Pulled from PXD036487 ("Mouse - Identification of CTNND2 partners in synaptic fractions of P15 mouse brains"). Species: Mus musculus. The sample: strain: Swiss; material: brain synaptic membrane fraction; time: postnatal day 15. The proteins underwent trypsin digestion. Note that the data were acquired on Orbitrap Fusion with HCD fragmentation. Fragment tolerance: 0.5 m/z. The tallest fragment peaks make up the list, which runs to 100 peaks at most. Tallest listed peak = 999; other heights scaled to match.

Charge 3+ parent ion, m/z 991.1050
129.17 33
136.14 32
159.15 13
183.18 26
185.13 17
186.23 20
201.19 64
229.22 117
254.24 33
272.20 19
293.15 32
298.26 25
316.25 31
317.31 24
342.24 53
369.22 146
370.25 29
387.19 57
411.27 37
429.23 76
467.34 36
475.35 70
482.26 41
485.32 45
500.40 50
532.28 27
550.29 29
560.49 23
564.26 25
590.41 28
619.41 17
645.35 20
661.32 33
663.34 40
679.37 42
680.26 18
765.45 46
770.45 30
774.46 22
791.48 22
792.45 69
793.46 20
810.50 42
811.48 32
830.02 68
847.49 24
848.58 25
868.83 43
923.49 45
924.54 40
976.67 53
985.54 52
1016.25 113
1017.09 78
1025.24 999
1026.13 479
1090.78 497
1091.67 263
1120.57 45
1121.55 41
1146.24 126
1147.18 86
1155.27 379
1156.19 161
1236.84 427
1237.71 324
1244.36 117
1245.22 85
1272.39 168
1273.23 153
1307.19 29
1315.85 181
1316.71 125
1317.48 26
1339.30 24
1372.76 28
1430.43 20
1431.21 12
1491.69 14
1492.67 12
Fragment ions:
475.35  y5
590.41  y6 +N(+0.98)
847.49  y8 +EK
532.28  y10++ +SE
1120.57  y11 +G
1491.69  y14 +NQE
1025.24  y19++
1090.78  y20++ +M
1155.27  y21++ +E
1236.84  y22++ +Y
1272.39  y23++ +A
1315.85  y24++ +S
229.22  b2 +LD
342.24  b3 +L
429.23  b4 +S
500.40  b5 +A
663.34  b6 +Y
792.45  b7 +E
923.49  b8 +M
129.17  y1-H2O
1016.25  y19-H2O++
1146.24  y21-H2O++
411.27  b4-H2O
482.26  b5-H2O
774.46  b7-H2O
201.19  a2
136.14  immonium Y
793.46  b7 isotope
1492.67  y14 isotope
Assignment: LDLSAYEMPSEDENQEGSEEKN(+0.98)GTGIK
Match probability: 98%
Mods: deamidation on N22
Chemical formula: C122H191N31O53S
Calculated monoisotopic mass: 2970.2924 Da
Mass error: +0.3 ppm
Explained intensity: 54%
Backbone bonds with an ion: 13 of 26
Protein: WD repeat-containing protein 81 (Wdr81, Q5ND34)
Location: 299-325
Observed mass: 2970.293 Da
Stretches of unproven order: L1-D2, P9-E13, N14-E16, S18-E19, E20-K21, G23-K27